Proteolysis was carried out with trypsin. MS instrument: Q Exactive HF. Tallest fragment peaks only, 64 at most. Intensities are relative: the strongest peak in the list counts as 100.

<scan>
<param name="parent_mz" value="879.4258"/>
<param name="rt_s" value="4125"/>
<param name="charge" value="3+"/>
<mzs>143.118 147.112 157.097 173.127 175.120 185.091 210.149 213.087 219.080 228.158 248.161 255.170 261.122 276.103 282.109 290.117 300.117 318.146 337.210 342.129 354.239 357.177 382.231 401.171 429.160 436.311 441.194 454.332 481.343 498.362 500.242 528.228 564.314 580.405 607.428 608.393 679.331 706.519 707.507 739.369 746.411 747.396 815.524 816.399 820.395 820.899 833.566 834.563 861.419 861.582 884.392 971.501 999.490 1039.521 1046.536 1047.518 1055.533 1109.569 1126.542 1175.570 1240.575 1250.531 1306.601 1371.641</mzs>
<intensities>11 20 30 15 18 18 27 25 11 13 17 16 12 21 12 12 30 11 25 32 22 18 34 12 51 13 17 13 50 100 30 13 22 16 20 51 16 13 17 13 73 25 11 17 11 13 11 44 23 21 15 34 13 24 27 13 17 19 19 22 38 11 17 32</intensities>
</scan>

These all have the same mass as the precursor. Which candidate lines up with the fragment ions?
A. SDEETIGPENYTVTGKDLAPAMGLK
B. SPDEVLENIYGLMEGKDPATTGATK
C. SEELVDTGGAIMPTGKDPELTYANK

SPDEVLENIYGLMEGKDPATTGATK, choice B.

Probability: 0.90
Annotation: 147.112 (y1), 157.097 (a2), 185.091 (b2), 248.161 (y2), 282.109 (b3-H2O), 300.117 (b3), 342.129 (PDE internal), 357.177 (LEN internal), 429.160 (b4), 441.194 (PDEV internal), 528.228 (b5), 746.411 (y8), 820.395 (y16^2), 820.899 (y16^2+i), 861.419 (y9), 884.392 (b8), 971.501 (y10-H2O), 1046.536 (y11), 1175.570 (y12), 1306.601 (y13)